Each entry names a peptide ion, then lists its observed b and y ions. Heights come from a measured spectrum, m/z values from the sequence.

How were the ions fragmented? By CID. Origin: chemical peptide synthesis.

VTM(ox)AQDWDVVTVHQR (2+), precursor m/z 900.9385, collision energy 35
303.178 97 y2
419.196 49 b4
440.236 731 y3
539.305 244 y4
547.254 73 b5
570.301 24 y9²⁺
640.353 999 y5
662.281 171 b6
727.363 97 y12²⁺
739.421 658 y6
749.853 49 b13²⁺
800.880 292 y13²⁺
813.883 24 b14²⁺
838.489 707 y7
848.361 146 b7
851.404 171 y14²⁺
953.516 414 y8
963.388 219 b8
1062.456 219 b9
1139.596 585 y9
1161.525 219 b10
1254.623 366 y10
1262.572 97 b11
1361.641 73 b12
1382.681 122 y11
1453.718 122 y12
1498.699 171 b13
1626.758 73 b14

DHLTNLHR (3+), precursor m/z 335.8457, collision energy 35
156.593 83 y2²⁺
175.119 208 y1
213.135 125 y3²⁺
253.093 624 b2
270.156 83 y4²⁺
312.178 708 y2
320.680 333 y5²⁺
366.177 83 b3
377.222 999 y6²⁺
416.209 83 b7²⁺
425.262 166 y3
467.225 83 b4
539.305 83 y4
581.268 250 b5

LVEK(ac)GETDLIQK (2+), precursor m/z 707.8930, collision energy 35
213.160 30 b2
275.171 130 y2
342.202 50 b3
359.211 40 y6²⁺
388.255 150 y3
400.213 10 b7²⁺
423.732 10 y7²⁺
452.243 10 y8²⁺
457.727 10 b8²⁺
501.340 150 y4
512.308 250 b4
514.269 20 b9²⁺
537.295 90 y9²⁺
569.329 100 b5
570.811 30 b10²⁺
601.817 649 y10²⁺
616.366 160 y5
634.840 20 b11²⁺
651.351 90 y11²⁺
698.372 440 b6
717.414 240 y6
799.420 70 b7
846.457 160 y7
903.478 999 y8
914.447 140 b8
1027.531 150 b9
1073.584 300 y9
1140.615 280 b10
1202.626 300 y10
1268.673 170 b11

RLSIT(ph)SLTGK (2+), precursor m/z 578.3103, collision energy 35
204.134 180 y2
253.153 20 y5²⁺
270.192 210 b2
305.182 430 y3
326.165 20 b5²⁺
343.660 20 y6²⁺
357.224 70 b3
400.202 50 y7²⁺
418.266 100 y4
426.223 30 b7²⁺
443.718 90 y8²⁺
470.309 300 b4
476.747 60 b8²⁺
500.260 80 y9²⁺
505.298 999 y5
651.323 80 b5
686.312 130 y6
738.355 50 b6
799.396 110 y7
851.439 200 b7
886.428 180 y8
952.486 70 b8
999.512 40 y9
1009.508 140 b9

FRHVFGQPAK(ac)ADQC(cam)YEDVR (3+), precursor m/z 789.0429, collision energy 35
274.187 220 y2
304.177 30 b2
341.164 30 y5²⁺
372.701 20 b6²⁺
389.214 50 y3
421.179 20 y6²⁺
436.730 90 b7²⁺
441.236 40 b3
485.208 60 y7²⁺
518.257 60 y4
520.775 70 b9²⁺
540.304 140 b4
578.240 40 y9²⁺
605.828 400 b10²⁺
641.346 340 b11²⁺
663.293 80 y10²⁺
681.320 310 y5
687.373 210 b5
698.860 190 b12²⁺
744.394 120 b6
747.338 739 y12²⁺
762.889 230 b13²⁺
811.367 20 y13²⁺
839.878 60 y14²⁺
841.351 200 y6
842.904 130 b14²⁺
872.453 559 b7
913.412 140 y15²⁺
924.436 80 b15²⁺
962.947 20 y16²⁺
969.505 200 b8
988.957 180 b16²⁺
1031.476 100 y17²⁺
1040.542 70 b9
1046.471 999 b17²⁺
1084.436 290 y8
1096.005 130 b18²⁺
1109.526 30 y18²⁺
1155.474 360 y9
1210.648 60 b10
1281.685 30 b11
1325.579 70 y10
1396.712 40 b12
1493.669 60 y12